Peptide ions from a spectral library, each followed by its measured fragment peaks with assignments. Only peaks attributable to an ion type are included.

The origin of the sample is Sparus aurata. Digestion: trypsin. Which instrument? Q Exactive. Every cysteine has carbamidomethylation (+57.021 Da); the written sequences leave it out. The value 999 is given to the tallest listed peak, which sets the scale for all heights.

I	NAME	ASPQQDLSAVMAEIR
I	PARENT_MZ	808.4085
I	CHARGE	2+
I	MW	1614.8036
#peak_mz,Abund,Annotation
876.460,999,y_8
1232.628,875,y_11
226.118,860,int(PQ)
1104.569,727,y_10
989.544,434,y_9
619.323,419,y_5
469.204,401,int(PQQD)
789.428,389,y_7
729.373,384,y_13^2
354.177,336,int(PQQ)
288.203,305,y_2
718.389,205,y_6
198.124,180,int(PQ-28)
1215.603,158,y_11-17
175.119,155,y_1
720.862,146,y_13-17^2
488.281,145,y_4
582.288,124,int(PQQDL)
1360.688,120,y_12
1343.667,117,y_12-17
417.247,98,y_3
671.843,94,y_12-18^2
740.355,76,b_7
167.081,69,int(SP-18)
257.124,52,int(QQ)
722.344,46,b_7-18
609.262,45,b_6-18
384.187,44,b_4
512.244,40,b_5
185.092,36,int(SP)
P(correct): 0.99